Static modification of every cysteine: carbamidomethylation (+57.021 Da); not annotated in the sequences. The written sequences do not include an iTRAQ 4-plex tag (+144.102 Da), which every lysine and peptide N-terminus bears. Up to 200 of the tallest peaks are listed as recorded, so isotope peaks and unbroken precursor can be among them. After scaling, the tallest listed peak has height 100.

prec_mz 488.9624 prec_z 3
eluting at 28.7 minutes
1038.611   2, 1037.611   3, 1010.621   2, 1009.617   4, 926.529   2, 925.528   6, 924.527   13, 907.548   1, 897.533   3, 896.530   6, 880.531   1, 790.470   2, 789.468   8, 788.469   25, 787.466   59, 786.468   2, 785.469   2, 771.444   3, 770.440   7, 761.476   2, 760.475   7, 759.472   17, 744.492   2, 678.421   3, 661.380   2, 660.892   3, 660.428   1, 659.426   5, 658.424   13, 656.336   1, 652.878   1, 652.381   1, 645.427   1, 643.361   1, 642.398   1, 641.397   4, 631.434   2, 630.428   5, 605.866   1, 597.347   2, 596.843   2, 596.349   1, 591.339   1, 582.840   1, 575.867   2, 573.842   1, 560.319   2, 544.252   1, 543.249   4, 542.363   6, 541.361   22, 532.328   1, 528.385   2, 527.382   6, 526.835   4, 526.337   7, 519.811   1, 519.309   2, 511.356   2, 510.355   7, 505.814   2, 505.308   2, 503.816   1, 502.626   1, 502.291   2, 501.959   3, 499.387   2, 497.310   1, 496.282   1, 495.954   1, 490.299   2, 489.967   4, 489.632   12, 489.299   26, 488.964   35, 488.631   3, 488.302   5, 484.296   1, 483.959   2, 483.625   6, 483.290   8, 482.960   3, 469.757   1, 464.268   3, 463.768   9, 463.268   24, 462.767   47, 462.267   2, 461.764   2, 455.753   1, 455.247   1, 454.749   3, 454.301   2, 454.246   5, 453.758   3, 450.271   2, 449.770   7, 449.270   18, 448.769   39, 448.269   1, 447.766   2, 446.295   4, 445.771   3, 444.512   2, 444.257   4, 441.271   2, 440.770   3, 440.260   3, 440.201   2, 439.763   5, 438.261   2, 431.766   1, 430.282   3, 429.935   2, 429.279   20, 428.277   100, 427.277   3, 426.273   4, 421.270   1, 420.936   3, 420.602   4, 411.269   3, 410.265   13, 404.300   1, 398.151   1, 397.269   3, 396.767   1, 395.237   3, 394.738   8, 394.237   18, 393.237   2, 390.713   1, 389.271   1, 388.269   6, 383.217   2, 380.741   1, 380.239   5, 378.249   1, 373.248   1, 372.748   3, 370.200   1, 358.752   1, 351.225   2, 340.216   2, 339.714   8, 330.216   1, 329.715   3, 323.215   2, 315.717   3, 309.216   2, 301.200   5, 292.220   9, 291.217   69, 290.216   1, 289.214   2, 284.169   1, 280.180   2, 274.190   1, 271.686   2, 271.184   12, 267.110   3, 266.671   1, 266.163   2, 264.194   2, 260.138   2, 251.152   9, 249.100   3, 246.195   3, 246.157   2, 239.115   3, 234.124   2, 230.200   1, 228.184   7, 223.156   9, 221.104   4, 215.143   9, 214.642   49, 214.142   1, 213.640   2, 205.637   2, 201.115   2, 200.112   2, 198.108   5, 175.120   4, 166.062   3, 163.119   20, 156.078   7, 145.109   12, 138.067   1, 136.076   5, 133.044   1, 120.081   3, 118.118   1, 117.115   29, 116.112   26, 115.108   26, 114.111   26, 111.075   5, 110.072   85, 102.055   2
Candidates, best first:
1. RILMEHIHK	almost certain
Modifications: only the fixed ones | Calculated mass: 1463.8639 Da | Share of listed intensity explained: 75% | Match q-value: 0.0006 | Protein match: Large ribosomal subunit protein eL19 (RPL19, P84098) | Residues: 136-144 | Measured neutral mass: 1463.865 Da
What each peak is:
102.055 → imm(E)
110.072 → imm(H)
111.075 → imm(H) isotope
114.111 → tag reporter
115.108 → tag reporter
116.112 → tag reporter
117.115 → tag reporter
118.118 → tag reporter isotope
145.109 → intact tag
214.642 → y2++
215.143 → y2++ isotope
223.156 → int HI-CO
239.115 → int EH-CO
249.100 → int EH-H2O
251.152 → int HI
264.194 → b3++
267.110 → int EH
271.184 → y3++
271.686 → y3++ isotope
274.190 → y1-NH3
291.217 → y1
292.220 → y1 isotope
329.715 → b4++
330.216 → b4++ isotope
339.714 → y4++
340.216 → y4++ isotope
394.237 → b5++
394.738 → b5++ isotope
395.237 → b5++ 2nd isotope
397.269 → b2-NH3
398.151 → int MEH
410.265 → y2-H2O
411.269 → y2-H2O isotope
428.277 → y2
429.279 → y2 isotope
430.282 → y2 2nd isotope
453.758 → b6-H2O++
462.767 → b6++
463.268 → b6++ isotope
463.768 → b6++ 2nd isotope
464.268 → b6++ 3rd isotope
469.757 → y6++
482.960 → precursor-H2O+++
483.290 → precursor-NH3+++
483.625 → precursor-NH3+++ isotope
483.959 → precursor-NH3+++ 2nd isotope
484.296 → precursor-NH3+++ 3rd isotope
488.964 → precursor+++
489.299 → precursor+++ isotope
489.632 → precursor+++ 2nd isotope
489.967 → precursor+++ 3rd isotope
499.387 → a3
510.355 → b3-NH3
511.356 → b3-NH3 isotope
519.309 → b7++
519.811 → b7++ isotope
527.382 → b3
528.385 → b3 isotope
541.361 → y3
542.363 → y3 isotope
573.842 → y8-H2O++
582.840 → y8++
630.428 → a4
631.434 → a4 isotope
641.397 → b4-NH3
642.398 → b4-NH3 isotope
658.424 → b4
659.426 → b4 isotope
660.428 → b4 2nd isotope
678.421 → y4
759.472 → a5
760.475 → a5 isotope
761.476 → a5 2nd isotope
770.440 → b5-NH3
771.444 → b5-NH3 isotope
787.466 → b5
788.469 → b5 isotope
789.468 → b5 2nd isotope
790.470 → b5 3rd isotope
896.530 → a6
897.533 → a6 isotope
924.527 → b6
925.528 → b6 isotope
926.529 → b6 2nd isotope
1009.617 → a7
1010.621 → a7 isotope
1037.611 → b7
1038.611 → b7 isotope

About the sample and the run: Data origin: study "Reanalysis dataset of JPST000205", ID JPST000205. Species of origin: Homo sapiens. iTRAQ 4-plex labelled peptides from HCT116 clones, SCX fractionation, reversed-phase LC-MS/MS on LTQ Orbitrap Velos with HCD (and CID) fragmentation. Recorded for this sample: strain: HCT116; material: cells; health: colorectal cancer; itraq mix: metastatic clone (116, 117) vs non-metastatic parent clone (114, 115). For digestion, trypsin was used. Spectrometer: LTQ Orbitrap Velos.